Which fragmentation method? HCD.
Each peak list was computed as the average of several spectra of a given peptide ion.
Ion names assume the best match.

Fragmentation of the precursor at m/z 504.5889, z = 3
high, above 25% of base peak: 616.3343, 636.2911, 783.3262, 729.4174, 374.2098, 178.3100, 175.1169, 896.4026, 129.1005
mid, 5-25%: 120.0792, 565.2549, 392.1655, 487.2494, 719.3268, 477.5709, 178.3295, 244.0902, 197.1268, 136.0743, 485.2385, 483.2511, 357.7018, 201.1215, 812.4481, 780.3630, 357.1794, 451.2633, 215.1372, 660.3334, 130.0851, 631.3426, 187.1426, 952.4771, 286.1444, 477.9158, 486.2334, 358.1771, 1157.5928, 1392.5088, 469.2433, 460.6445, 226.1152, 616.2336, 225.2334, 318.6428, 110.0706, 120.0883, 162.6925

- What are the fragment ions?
  175.1169 -> y1 | 374.2098 -> y3 | 616.3343 -> y5 | 729.4174 -> y6 | 565.2549 -> b5 | 636.2911 -> b6 | 783.3262 -> b7 | 392.1655 -> b7++ | 896.4026 -> b8 | 286.1444 -> y2-NH3 | 485.2385 -> y4-H2O | 812.4481 -> y7-CH4SO | 226.1152 -> b2-H2O | 719.3268 -> b7-CH4SO | 483.2511 -> precursor-CH4SO+++ | 120.0792 -> immonium F

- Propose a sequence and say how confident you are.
  KDSSFAM(+15.99)LLEAQR
Match confidence: high, 99%

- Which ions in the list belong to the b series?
  b5, b6, b7 and b8.

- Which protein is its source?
  Glutathione synthetase (gshB, P04425), residues 18 to 30.

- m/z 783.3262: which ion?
  m/z 783.3262 is labelled b7, which refers to the first 7 residues (KDSSFAM), charge 1+.

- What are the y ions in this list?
  y1, y3, y5 and y6.